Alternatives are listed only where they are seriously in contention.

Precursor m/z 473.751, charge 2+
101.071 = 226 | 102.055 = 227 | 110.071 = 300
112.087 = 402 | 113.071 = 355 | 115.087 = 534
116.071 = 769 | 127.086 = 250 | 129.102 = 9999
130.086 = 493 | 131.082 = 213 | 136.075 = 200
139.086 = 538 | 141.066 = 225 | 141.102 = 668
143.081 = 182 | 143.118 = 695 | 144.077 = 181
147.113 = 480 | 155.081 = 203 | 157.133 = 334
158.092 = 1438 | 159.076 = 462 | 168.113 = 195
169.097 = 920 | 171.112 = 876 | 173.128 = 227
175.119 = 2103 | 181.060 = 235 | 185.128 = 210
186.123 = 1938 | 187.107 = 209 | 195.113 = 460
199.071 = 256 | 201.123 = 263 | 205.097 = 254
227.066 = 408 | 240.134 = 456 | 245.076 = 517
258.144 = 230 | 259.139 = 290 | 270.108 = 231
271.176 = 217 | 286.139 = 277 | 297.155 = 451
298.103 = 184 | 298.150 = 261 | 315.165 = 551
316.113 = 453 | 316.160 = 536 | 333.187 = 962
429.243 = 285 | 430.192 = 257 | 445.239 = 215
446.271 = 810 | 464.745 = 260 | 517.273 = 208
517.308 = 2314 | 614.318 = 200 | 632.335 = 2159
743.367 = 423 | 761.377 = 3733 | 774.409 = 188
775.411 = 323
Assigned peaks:
m/z 175.119: y1
m/z 333.187: y3
m/z 446.271: y4
m/z 517.308: y5
m/z 632.335: y6
m/z 761.377: y7
m/z 445.239: y8(2+)
m/z 186.123: b2
m/z 315.165: b3
m/z 430.192: b4
m/z 614.318: b6
m/z 158.092: y1-NH3
m/z 259.139: y2-NH3
m/z 316.160: y3-NH3
m/z 429.243: y4-NH3
m/z 743.367: y7-H2O
m/z 168.113: b2-H2O
m/z 169.097: b2-NH3
m/z 297.155: b3-H2O
m/z 464.745: parent-H2O(2+)
m/z 131.082: internal GT-CO
m/z 141.066: internal GT-H2O
m/z 143.118: internal LG-CO
m/z 157.133: internal AL-CO
m/z 159.076: internal GT
m/z 171.112: internal LG
m/z 185.128: internal AL
m/z 227.066: internal ED-H2O
m/z 240.134: internal KE-H2O
m/z 245.076: internal ED
m/z 258.144: internal KE
m/z 298.103: internal EDA-H2O
m/z 316.113: internal EDA
m/z 102.055: Imm-E
m/z 112.087: Imm-R-NH3
Best match: GKEDALGTR
Conf.: very high, 99%
Runners-up: -
Modifications: none; Bond coverage: 7 of 8; From protein: rRNA 2'-O-methyltransferase fibrillarin (bma-fib-1, A0A0K0IZC8); Protein's organism: Brugia malayi; Measured neutral mass: 945.487 Da; Order not shown by the fragments: G7-T8

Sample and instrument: The sample under study is from Brugia malayi. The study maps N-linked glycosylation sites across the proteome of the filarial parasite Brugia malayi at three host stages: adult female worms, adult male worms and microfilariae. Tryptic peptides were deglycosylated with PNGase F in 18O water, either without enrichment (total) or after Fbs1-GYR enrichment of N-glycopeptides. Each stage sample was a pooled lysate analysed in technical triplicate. Experimental condition: material: microfilariae; time: microfilariae; treatment: PNGase F deglycosylation in 18O water; extract: total tryptic peptides (no enrichment). The protease used was trypsin. MS2 spectra: HCD, acquired on Q Exactive.